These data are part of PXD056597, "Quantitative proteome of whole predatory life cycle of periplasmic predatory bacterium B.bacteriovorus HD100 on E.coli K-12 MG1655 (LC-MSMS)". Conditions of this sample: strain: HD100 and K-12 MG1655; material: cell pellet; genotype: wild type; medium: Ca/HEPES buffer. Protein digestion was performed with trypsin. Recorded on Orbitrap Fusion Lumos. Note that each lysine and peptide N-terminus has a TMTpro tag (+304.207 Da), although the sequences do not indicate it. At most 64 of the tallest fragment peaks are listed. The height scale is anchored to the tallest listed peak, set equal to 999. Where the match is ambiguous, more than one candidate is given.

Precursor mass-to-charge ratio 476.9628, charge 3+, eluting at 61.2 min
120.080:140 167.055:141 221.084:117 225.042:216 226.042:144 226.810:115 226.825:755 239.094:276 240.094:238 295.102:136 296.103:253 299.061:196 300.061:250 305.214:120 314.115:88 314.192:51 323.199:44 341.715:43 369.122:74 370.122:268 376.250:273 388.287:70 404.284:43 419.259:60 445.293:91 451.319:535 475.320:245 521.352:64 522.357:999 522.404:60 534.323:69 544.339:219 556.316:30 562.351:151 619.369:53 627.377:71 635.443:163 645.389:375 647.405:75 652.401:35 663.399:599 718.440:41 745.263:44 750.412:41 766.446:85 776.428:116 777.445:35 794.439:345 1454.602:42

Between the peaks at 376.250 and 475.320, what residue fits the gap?
The gap comes to 99.070. The residue that fits is valine (V), residue mass 99.068.

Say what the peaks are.
y1	451.32
y2	522.36
y3	635.44
b1	376.25
b2	475.32
b3	562.35
b4	663.40
b5	794.44
b3-H2O	544.34
b4-H2O	645.39
b5-H2O	776.43
a5	766.45
intact tag	305.21

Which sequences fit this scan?
AVSTMIAK
Est. probability: 99%

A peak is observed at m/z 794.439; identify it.
m/z 794.439 is assigned as b5, that is, the first 5 residues (AVSTM), charge 1+.

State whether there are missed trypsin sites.
Missed cleavages: none.